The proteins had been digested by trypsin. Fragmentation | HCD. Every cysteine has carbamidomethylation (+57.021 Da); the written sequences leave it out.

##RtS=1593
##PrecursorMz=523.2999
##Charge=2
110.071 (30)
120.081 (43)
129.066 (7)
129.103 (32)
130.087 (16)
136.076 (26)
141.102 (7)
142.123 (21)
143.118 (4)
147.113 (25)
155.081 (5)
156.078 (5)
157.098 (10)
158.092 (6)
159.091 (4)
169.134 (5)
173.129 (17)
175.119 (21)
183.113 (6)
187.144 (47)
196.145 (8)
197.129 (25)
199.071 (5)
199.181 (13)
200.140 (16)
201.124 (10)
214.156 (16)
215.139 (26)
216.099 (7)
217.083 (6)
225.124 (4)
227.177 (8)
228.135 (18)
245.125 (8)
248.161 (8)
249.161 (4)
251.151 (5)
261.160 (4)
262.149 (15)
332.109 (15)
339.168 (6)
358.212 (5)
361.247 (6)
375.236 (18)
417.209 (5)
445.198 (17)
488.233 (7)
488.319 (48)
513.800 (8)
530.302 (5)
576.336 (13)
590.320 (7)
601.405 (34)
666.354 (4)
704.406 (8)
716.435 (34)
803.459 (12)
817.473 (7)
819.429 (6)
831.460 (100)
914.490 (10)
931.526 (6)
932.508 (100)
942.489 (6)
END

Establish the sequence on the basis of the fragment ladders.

Precursor m/z 523.2999 at 2+ works out to 1044.585 Da neutral mass.

The y-ion series, read from the C-terminus, with a start of 19.018 (water plus a proton):
y1 175.119: +156.101 = R
y2 262.149: +87.030 = S
y3 375.236: +113.087 = L/I
y4 488.319: +113.083 = L/I
y5 601.405: +113.086 = L/I
y6 716.435: +115.030 = D
y7 831.460: +115.025 = D
y8 932.508: +101.048 = T
MH+ exceeds the last y ion by 113.08, corresponding to L/I

The b ladder begins at 1.007 (a proton) and is read from the N-terminus:
b2 215.139: +214.132 = a gap that fits L/I + T (order open)
b4 445.198: +230.059 = possibly D + D

For the matched peptide, ITDDIIISR, the calculated mass is 1044.582 Da. Telling L from I takes more than these masses.

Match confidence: 99%
Annotated peaks: {"831.460": "y7", "932.508": "y8", "488.319": "y4", "187.144": "a2", "601.405": "y5", "716.435": "y6", "215.139": "b2", "197.129": "b2-18", "175.119": "y1", "375.236": "y3", "445.198": "b4", "173.129": "internal-IS-28", "262.149": "y2", "332.109": "internal-TDD", "199.181": "internal-II-28", "201.124": "internal-IS", "914.490": "y8-18", "227.177": "internal-II", "245.125": "y2-17", "183.113": "internal-IS-18", "217.083": "internal-TD", "158.092": "y1-17", "199.071": "internal-TD-18", "358.212": "y3-17"}